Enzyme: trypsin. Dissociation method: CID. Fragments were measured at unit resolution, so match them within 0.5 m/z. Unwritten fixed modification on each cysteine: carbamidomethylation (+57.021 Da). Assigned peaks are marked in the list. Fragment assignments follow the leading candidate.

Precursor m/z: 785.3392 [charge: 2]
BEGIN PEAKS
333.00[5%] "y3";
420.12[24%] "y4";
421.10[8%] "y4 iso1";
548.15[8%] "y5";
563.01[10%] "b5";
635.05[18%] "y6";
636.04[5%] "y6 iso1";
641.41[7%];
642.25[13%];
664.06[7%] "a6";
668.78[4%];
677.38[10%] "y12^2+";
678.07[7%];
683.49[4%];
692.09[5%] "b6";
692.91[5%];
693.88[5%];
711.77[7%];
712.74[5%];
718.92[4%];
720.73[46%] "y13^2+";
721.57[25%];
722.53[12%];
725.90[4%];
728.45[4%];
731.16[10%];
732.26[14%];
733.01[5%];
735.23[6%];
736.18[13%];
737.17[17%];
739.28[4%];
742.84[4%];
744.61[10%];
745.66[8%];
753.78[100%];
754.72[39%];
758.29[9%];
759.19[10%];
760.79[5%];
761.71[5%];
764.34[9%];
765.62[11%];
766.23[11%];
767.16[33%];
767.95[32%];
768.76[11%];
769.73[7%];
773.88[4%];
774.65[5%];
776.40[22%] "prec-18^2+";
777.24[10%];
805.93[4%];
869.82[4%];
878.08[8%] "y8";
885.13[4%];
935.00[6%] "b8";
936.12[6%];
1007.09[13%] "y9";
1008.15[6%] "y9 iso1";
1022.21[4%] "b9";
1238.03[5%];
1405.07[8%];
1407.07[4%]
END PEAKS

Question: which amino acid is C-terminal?
Lysine, K.

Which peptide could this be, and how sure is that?
(ac)-SSAQM(ox)EDQSQSSVK, probability 99%

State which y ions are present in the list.
y3, y4, y5, y6, y8, y9, y12 and y13.

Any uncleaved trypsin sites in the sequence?
No site was missed.

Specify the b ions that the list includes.
b5, b6, b8 and b9.